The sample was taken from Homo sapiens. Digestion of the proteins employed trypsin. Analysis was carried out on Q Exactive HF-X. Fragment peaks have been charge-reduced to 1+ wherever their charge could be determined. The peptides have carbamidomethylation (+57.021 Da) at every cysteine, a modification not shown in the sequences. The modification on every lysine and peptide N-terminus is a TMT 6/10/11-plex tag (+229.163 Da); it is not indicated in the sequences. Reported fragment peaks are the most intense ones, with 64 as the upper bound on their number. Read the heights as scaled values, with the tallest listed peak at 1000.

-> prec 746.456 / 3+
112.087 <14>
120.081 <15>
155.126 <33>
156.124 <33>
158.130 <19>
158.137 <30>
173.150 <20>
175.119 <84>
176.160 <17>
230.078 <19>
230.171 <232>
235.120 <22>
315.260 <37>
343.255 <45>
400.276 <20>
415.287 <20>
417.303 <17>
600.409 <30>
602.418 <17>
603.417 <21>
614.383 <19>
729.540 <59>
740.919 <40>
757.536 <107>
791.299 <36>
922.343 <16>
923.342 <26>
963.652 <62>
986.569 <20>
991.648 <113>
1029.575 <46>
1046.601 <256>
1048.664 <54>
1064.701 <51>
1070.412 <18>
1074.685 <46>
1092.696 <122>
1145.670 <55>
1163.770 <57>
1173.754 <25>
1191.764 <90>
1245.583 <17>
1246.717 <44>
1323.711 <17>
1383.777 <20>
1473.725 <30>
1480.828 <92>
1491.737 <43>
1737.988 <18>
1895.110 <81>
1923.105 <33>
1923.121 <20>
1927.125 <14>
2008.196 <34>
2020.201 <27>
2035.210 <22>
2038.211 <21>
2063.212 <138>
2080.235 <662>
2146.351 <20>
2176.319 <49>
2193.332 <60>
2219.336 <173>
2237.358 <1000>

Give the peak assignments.
2237.36 -> p, 1046.60 -> y7, 230.17 -> cleaved tag, 1092.70 -> b6, 991.65 -> b5, 757.54 -> b3, 1480.83 -> y11, 1191.76 -> b7, 175.12 -> y1, 1895.11 -> y13, 963.65 -> a5, 729.54 -> a3, 1163.77 -> a7, 1145.67 -> y8, 1064.70 -> a6, 1029.58 -> y7-NH3, 1074.69 -> b6-H2O, 343.26 -> b1, 1246.72 -> y9, 740.92 -> y11++, 315.26 -> a1, 1173.75 -> b7-H2O, 1383.78 -> y10, 400.28 -> b2, 112.09 -> immonium R-NH3

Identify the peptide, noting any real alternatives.
* IGKPHTVPCKVTGR, probability 99%

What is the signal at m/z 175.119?
The ion y1 accounts for m/z 175.119: the last residue (R), charge 1+.

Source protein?
Small ribosomal subunit protein uS5 (RPS2, P15880), residues 174 to 187.

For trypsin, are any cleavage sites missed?
Missed cleavage count: 1; located after K10.